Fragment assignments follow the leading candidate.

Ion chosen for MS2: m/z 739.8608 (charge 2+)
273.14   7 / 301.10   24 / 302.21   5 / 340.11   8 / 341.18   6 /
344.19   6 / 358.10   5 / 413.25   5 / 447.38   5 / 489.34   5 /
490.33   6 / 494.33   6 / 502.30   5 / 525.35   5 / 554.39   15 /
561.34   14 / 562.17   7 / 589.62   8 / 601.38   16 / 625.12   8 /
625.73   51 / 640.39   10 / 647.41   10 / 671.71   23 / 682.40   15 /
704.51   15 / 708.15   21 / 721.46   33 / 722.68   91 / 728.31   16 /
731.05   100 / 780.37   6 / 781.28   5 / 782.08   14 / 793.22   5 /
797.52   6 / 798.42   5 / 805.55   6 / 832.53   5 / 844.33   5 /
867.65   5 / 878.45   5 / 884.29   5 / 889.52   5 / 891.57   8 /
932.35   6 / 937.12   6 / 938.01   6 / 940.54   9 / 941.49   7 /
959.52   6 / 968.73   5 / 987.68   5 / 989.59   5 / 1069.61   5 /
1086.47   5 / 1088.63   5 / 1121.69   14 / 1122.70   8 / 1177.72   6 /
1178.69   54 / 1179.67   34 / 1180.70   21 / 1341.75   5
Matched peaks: {"682.40": "y7", "1121.69": "y11", "561.34": "y11^2+", "1178.69": "y12 +G", "1341.75": "y13 +Y", "671.71": "y13^2+", "301.10": "b2 +HY", "358.10": "b3 +G", "797.52": "b7", "884.29": "b8 +S", "1086.47": "b10 +MA", "447.38": "y5-NH3", "340.11": "b3-H2O", "494.33": "b5-H2O", "273.14": "a2", "731.05": "p-H2O^2+", "1122.70": "y11 isotope", "1179.67": "y12 isotope"}
Peptide: HYGPGWVSMANAGK(+4)
Match confidence: very high, 99%
Competing matches: -
Mods: a SILAC label on K14
Monoisotopic mass: 1477.7074 Da
Error: -0.3 ppm
Bond coverage: 6 of 13
From protein: Peptidyl-prolyl cis-trans isomerase B (PPIB, P23284)
Residues: 132-145
Neutral mass: 1477.707 Da
Residues whose order the peaks leave open: P4-V7, M9-A10, N11-K14

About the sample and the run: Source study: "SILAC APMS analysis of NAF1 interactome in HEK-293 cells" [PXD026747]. The material is from Homo sapiens. Digestion of the proteins employed trypsin. Note that the instrument was LTQ Orbitrap Elite. Fragment masses are of low resolution, good to about 0.5 m/z.